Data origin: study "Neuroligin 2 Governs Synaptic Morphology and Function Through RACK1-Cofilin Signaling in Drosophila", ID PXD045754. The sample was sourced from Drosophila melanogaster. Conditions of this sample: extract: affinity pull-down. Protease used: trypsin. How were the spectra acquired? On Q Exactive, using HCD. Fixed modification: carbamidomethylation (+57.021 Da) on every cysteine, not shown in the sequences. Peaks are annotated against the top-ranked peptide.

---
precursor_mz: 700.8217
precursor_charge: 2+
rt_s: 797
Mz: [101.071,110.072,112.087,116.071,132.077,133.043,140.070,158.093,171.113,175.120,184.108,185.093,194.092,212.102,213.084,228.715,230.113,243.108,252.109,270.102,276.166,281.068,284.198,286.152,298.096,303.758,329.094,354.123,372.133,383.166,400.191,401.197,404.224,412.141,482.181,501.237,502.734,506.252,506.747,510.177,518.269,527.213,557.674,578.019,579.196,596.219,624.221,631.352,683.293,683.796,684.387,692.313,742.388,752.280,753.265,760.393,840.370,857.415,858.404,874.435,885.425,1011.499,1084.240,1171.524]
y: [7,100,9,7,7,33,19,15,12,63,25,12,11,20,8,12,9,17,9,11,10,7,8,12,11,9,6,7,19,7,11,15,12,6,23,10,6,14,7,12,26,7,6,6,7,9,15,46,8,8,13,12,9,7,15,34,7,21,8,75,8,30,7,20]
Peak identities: 101.07 a1, 110.07 immonium H, 112.09 immonium R-NH3, 133.04 immonium C(cam), 158.09 y1-NH3, 175.12 y1, 212.10 b2-H2O, 213.08 b2-NH3, 230.11 b2, 243.11 internal-NQ, 252.11 internal-HN, 270.10 internal-CH-CO, 276.17 y2, 298.10 internal-CH, 372.13 b3-H2O, 404.22 y3, 412.14 internal-CHN, 501.24 y4-NH3, 506.25 y8++, 510.18 b4-NH3, 518.27 y4, 624.22 b5-NH3, 631.35 y5, 692.31 prec-NH3++, 742.39 y6-H2O, 752.28 b6-H2O, 753.27 b6-NH3, 760.39 y6, 857.42 y7-NH3, 874.44 y7, 1011.50 y8, 1171.52 y9
Rank 1: QTCHNELNQTR (prob. 99%)
Modified residues: only the fixed ones
Elemental formula: C54H89N21O21S
Calculated mass: 1399.6263 Da
Precursor mass error: +1.8 ppm
Matched intensity: 69%
Bonds covered: 9 of 10
Measured neutral mass: 1399.629 Da